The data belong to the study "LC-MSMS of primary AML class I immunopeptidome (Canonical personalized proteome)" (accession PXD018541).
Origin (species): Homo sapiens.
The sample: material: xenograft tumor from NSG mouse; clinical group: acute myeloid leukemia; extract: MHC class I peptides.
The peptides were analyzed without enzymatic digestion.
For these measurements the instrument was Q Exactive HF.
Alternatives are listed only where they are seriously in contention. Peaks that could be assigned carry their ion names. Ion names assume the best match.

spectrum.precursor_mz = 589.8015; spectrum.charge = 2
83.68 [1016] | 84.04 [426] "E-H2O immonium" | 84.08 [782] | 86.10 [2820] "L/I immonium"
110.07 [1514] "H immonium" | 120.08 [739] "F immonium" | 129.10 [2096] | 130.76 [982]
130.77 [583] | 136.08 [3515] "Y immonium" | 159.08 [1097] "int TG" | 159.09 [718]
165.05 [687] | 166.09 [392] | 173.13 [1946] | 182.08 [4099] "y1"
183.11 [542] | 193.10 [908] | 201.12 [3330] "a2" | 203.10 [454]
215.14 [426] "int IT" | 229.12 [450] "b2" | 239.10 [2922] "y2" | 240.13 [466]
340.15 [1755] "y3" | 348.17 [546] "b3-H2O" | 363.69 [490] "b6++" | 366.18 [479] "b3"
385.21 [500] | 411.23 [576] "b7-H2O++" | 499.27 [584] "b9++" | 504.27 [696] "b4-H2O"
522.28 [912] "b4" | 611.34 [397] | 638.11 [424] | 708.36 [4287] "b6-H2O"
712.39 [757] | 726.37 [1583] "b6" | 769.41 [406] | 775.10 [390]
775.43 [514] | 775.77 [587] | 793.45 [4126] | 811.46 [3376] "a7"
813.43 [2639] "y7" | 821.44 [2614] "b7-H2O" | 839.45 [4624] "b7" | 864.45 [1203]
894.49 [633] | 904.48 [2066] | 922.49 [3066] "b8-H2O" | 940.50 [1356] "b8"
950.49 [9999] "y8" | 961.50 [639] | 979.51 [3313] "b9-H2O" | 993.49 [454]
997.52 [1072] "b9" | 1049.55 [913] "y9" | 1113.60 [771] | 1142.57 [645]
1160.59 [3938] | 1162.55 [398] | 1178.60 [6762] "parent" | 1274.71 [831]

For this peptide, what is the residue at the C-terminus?
Y, that is, tyrosine.

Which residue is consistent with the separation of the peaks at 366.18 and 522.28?
Observed 156.10, residue mass 156.10, matched to arginine (R).

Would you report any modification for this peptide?
None to report.

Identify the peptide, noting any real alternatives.
EVHRFGITGY (secure, 99%)

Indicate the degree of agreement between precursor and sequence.
m/z calculated: 589.8013. Resulting error: +0.4 ppm.

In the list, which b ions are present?
b2, b3, b4, b6, b7, b8 and b9.